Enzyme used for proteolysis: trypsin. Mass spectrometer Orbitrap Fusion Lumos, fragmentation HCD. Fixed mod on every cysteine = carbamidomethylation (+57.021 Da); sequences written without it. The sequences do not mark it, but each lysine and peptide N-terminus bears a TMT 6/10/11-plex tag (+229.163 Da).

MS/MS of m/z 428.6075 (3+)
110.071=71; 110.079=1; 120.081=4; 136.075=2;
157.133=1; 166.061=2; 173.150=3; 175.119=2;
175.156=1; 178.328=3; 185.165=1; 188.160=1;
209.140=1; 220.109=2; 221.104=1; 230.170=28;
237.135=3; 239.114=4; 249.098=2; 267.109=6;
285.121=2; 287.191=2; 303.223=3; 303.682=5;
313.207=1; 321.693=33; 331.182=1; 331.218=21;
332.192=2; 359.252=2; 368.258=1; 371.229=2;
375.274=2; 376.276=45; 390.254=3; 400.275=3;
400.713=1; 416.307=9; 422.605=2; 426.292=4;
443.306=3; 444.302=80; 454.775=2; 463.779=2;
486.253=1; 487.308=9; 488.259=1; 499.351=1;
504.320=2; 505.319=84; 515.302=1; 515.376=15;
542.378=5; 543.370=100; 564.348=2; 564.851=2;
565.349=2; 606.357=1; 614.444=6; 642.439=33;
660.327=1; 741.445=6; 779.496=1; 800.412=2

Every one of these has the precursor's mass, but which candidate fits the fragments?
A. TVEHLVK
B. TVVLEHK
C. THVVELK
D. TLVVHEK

Answer: D

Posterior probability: 99%
Identified fragments: 110.071 is immonium H, 209.140 is internal-VH-CO, 230.170 is cleaved tag, 237.135 is internal-VH, 239.114 is internal-HE-CO, 249.098 is internal-HE-H2O, 267.109 is internal-HE, 303.223 is a1, 321.693 is y3 2+, 331.218 is b1, 359.252 is y1-NH3, 371.229 is y4 2+, 376.276 is y1, 390.254 is b5 2+, 416.307 is a2, 422.605 is p-H2O 3+, 426.292 is b2-H2O, 444.302 is b2, 454.775 is b6 2+, 487.308 is y2-H2O, 505.319 is y2, 515.376 is a3, 543.370 is b3, 614.444 is a4, 642.439 is b4, 741.445 is y4, 779.496 is b5